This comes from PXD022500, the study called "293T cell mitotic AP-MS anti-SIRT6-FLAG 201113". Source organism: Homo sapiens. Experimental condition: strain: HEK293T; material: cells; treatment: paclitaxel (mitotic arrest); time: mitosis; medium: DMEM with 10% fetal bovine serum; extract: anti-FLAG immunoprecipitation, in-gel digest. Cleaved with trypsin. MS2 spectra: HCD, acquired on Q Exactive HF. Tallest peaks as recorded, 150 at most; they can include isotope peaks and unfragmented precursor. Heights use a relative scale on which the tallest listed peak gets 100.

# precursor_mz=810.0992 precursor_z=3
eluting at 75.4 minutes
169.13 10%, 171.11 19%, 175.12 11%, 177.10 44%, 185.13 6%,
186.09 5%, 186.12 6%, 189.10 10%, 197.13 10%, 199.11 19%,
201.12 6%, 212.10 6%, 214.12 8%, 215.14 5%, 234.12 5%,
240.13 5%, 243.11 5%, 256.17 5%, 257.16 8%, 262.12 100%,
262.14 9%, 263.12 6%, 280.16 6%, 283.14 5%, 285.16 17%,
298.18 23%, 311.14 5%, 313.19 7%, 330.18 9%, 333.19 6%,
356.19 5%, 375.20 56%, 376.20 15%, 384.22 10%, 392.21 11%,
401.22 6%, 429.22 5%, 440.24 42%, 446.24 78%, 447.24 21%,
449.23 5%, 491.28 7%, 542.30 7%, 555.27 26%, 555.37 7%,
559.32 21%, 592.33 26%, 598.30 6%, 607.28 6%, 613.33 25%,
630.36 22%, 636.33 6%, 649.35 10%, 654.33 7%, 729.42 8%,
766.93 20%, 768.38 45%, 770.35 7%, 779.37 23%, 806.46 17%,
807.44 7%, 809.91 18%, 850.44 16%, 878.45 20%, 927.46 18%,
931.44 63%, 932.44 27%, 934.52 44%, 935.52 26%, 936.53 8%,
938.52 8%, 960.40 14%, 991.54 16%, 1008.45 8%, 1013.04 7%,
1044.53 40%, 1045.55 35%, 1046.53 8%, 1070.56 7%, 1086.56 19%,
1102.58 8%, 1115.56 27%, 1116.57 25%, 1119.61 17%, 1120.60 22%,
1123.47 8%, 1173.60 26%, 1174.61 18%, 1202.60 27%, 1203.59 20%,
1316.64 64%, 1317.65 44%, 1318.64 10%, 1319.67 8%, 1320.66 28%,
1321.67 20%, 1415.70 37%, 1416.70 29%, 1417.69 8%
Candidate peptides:
- [Carbamidomethyl]-FGLALAVAGGVVNSALYNVDAGHR (prob. 75%)
Marked peaks: 171.11 is int GL, 175.12 is y1+, 177.10 is a1+, 185.13 is int LA, 186.09 is int AGG, 186.12 is int VN-CO, 214.12 is int VN, 234.12 is a2+, 256.17 is int ALA, 262.12 is b2+, 263.12 is b2+ M+1, 285.16 is int VAGG, 313.19 is int VVN, 375.20 is b3+, 440.24 is y4+, 446.24 is b4+, 447.24 is b4+ M+1, 555.27 is y5+, 559.32 is b5+, 630.36 is b6+, 654.33 is y6+, 729.42 is b7+, 768.38 is y7+, 850.44 is y17++, 931.44 is y8+, 932.44 is y8+ M+1, 1044.53 is y9+, 1115.56 is y10+, 1116.57 is y10+ M+1, 1202.60 is y11+, 1316.64 is y12+, 1317.65 is y12+ M+1, 1318.64 is y12+ M+2, 1415.70 is y13+, 1416.70 is y13+ M+1